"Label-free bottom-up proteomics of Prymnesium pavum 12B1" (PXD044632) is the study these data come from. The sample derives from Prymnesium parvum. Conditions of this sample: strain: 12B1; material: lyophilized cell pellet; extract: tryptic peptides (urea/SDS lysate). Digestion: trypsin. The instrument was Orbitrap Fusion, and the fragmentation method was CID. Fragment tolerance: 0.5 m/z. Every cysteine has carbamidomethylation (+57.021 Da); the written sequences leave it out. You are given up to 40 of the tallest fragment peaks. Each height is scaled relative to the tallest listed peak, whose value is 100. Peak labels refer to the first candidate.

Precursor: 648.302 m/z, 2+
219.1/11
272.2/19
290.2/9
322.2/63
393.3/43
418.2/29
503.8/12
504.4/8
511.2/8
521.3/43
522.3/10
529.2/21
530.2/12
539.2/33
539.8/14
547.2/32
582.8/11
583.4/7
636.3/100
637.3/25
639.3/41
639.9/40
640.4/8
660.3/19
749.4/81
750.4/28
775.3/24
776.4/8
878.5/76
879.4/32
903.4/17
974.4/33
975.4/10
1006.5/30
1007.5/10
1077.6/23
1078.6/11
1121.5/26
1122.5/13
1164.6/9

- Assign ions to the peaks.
  y2 +FR at 322.2, y3 +A at 393.3, y4 +Q at 521.3, y5 +D at 636.3, y6 +L at 749.4, y7 +E at 878.5, y8 +Q at 1006.5, y8^2 at 503.8, y9 +A at 1077.6, y9^2 at 539.2, y10 +S at 1164.6, y10^2 at 582.8, b2 +MS at 219.1, b3 +A at 290.2, b4 +Q at 418.2, b5 +E at 547.2, b6 +L at 660.3, b7 +D at 775.3, b8 +Q at 903.4, b9 +A at 974.4, b10 +F at 1121.5, y4-NH3 at 504.4, b3-H2O at 272.2, b5-H2O at 529.2, prec-H2O^2 at 639.3, y4+i at 522.3, y5+i at 637.3, y6+i at 750.4, b7+i at 776.4, y7+i at 879.4, b9+i at 975.4, y8+i at 1007.5, y9+i at 1078.6, b10+i at 1122.5

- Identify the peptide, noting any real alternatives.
    MSAQELDQAFR, probability 99%

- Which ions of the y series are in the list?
  y2, y3, y4, y5, y6, y7, y8, y9 and y10.

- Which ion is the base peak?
  m/z 636.3 is y5: the last 5 residues (DQAFR), charge 1+.

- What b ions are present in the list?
  b2, b3, b4, b5, b6, b7, b8, b9 and b10.